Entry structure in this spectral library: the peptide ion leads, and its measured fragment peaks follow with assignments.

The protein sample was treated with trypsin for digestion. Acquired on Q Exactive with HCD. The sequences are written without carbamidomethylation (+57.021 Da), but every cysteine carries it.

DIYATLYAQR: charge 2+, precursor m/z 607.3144
84.045 5 immonium Q-NH3
84.081 4
86.097 48 immonium L/I
91.054 3
91.383 4
101.071 3 immonium Q
104.053 4
120.081 10
129.102 7
136.075 100 immonium Y
143.118 5
147.112 3
166.086 2
169.133 4
171.112 3
173.091 3 int AT
175.118 17 y1
183.112 3
187.144 3 int TL-CO
194.081 6
197.128 4 int TL-H2O
201.122 80 a2
204.133 3
207.112 11 int YA-CO
215.139 4 int TL
221.641 3
229.117 44 b2
235.107 13 int YA
249.159 3 int IY-CO
277.153 3 int IY
286.150 3 y2-NH3
303.176 6 y2
318.143 6 int YAT-H2O
336.154 4 int YAT
347.159 9
367.202 3 y6-H2O²⁺
374.212 17 y3
376.185 3
392.180 23 b3
402.721 5 y7-H2O²⁺
431.225 3
442.277 10
463.215 5 b4
484.252 10 y8-H2O²⁺
519.251 5
521.282 3
537.275 49 y4
546.254 7 b5-H2O
588.306 3
650.359 30 y5
659.341 5 b6-H2O
667.341 3
716.365 3
719.298 7
734.367 3
735.318 6
751.406 70 y6
781.399 3
804.433 8 y7-H2O
805.421 3 y7-NH3
822.443 71 y7
845.444 5
967.491 7 y8-H2O
985.505 38 y8
Match confidence: firm

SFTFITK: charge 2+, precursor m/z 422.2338
60.045 12 a1
67.706 1
72.081 1
74.061 2 immonium T
84.045 2
84.081 4 immonium K-NH3
86.097 6 immonium L/I
87.055 4
96.770 1
96.776 3
120.080 21 immonium F
129.102 6 y1-H2O
130.086 4 y1-NH3
147.112 9 y1
162.091 6
207.112 100 a2
215.138 3 int IT
221.127 6 int FT-CO
230.149 4 y2-H2O
235.107 13 b2
248.159 23 y2
249.122 13 int FT
336.154 2 b3
361.243 10 y3
362.205 4 int TFI
369.711 6 y6-H2O²⁺
413.227 6 p-H2O²⁺
463.254 3 int TFIT
465.214 1 b4-H2O
508.310 10 y4
591.348 3 y5-H2O
609.357 34 y5
619.343 2
756.419 1 y6
Match confidence: firm

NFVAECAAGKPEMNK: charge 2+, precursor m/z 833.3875
120.080 15 immonium F
129.102 12 y1-H2O
147.112 11 y1
175.118 11
234.123 58 a2
256.164 8
261.155 18 y2
262.118 75 b2
301.149 6
344.158 9 b3-NH3
361.186 80 b3
372.185 7
392.194 10 y3
400.255 11
429.206 7
432.221 17 b4
462.129 15
485.270 10
542.288 8
560.314 12
561.261 9 b5
617.777 9 y11²⁺
618.289 78 y5
653.296 23 y12²⁺
673.321 7
686.413 7
702.830 32 y13²⁺
753.395 20
772.359 11
776.354 7
781.362 9
781.933 41
787.418 7
792.331 8 b7
801.443 100
803.407 38 y7
815.405 6
823.906 7
824.385 13 p-H2O²⁺
824.877 29 p-NH3²⁺
845.903 36
847.383 6
863.360 9 b8
874.446 31 y8
890.411 6
945.477 29 y9
977.580 13
1003.495 8
1013.472 7
1045.508 8
1088.465 7
1105.508 37 y10
1149.607 8
1185.615 16
1216.528 7 y11-H2O
1234.551 33 y11
1236.650 10
1288.572 7 y12-NH3
1305.588 71 y12
1307.657 11
1404.660 19 y13
1405.634 14
1487.771 18
1488.748 15
Match confidence: firm

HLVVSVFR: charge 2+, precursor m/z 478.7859
70.066 33
72.081 38 immonium V
74.060 8
84.045 13
84.081 14
86.097 100 immonium L/I
88.040 8
89.060 57
91.064 7
101.071 11
102.055 9
110.071 35 immonium H
120.080 17 immonium F
127.086 11
129.102 15
130.086 8
133.085 63
135.090 17
136.075 17
143.117 41
144.080 6
145.060 7
146.059 7
147.112 14
155.080 6
158.092 7 y1-NH3
159.112 11
171.112 6
173.055 7
173.128 8
175.118 25 y1
177.111 20
179.116 10
185.164 6
187.107 7
197.128 11
200.139 9
201.122 15
215.138 8
223.155 24 a2
251.149 26 b2
322.182 10 y2
394.238 7
400.236 11
450.775 8
451.278 9
461.287 27
469.247 15
500.808 7
536.316 7 b5
543.823 6
544.324 10
545.301 9
584.348 9
607.356 9 y5
630.352 6
643.348 11
658.388 6
664.371 7
700.392 11
706.421 29 y6
771.471 6
787.464 17
819.503 12 y7
Match confidence: firm

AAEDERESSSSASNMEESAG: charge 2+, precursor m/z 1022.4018
143.080 7 b2
147.075 18 y2
159.075 14 int SA
234.107 15 y3
246.090 7 int NM
259.091 16 int EE
261.090 18 int ME
270.106 12
274.091 12
328.112 17 int EES-H2O
346.122 15 int EES
363.149 18 y4
381.138 7
390.129 22 int MEE
399.148 14
462.162 7 int SNME
474.182 11 y5-H2O
477.168 13
492.190 15 y5
591.204 16
602.242 7 b12-NH3²⁺
672.291 16 b6
702.282 34 b14-H2O²⁺
711.288 27 b14²⁺
731.267 11
749.272 15
767.800 13 b15-H2O²⁺
776.809 54 b15²⁺
795.394 12
801.334 27 b7
814.809 7
824.315 20 y8
832.322 25 b16-H2O²⁺
841.332 21 b16²⁺
851.423 31
888.357 53 b8
896.841 17 b17-H2O²⁺
897.339 21 b17-NH3²⁺
905.852 25 b17²⁺
922.848 15
931.354 16
931.846 24
940.359 30 b18-H2O²⁺
949.364 17 b18²⁺
964.398 18
967.374 14
975.394 39 b9
1002.448 12
1002.934 13
1003.469 13
1004.413 97
1044.414 7 b10-H2O
1062.430 47 b10
1149.461 49 b11
1192.503 11 a12
1202.493 12 b12-H2O
1220.498 100 b12
1289.516 13 b13-H2O
1307.530 54 b13
1421.568 54 b14
1524.630 7
1552.614 58 b15
1681.649 63 b16
1810.704 23 b17
Match confidence: firm

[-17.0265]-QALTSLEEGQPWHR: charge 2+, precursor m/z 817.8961
120.081 19
129.102 26
136.075 18
157.133 38
169.097 24
169.133 20
175.118 65 y1
185.128 26
186.123 41
201.122 31
215.138 20
217.136 33
243.132 37
244.092 32
245.130 48
377.196 22
397.206 43 b4
410.164 22
414.197 19
427.238 18
448.216 40
466.224 42 b5-H2O
482.219 19
555.254 22
573.265 35
579.313 29 b6-H2O
595.307 100 y4
619.300 23
646.312 22
657.427 28
658.435 28
686.341 19
706.352 30
731.854 26
732.358 53
734.340 42
774.379 24
780.387 43 y6
799.380 33
800.367 35
802.407 19
808.893 26 p-H2O²⁺
833.408 46
847.451 18
861.428 29
890.476 38
891.467 18
906.467 23
909.428 39 y7
932.466 51
960.468 42
961.472 42
1033.517 27
1038.471 63 y8
1045.549 24
1060.578 22
1075.497 52
1151.559 25 y9
1238.583 26 y10
1277.584 37
1289.624 18
1290.638 22
1433.753 52
1434.757 80
Match confidence: firm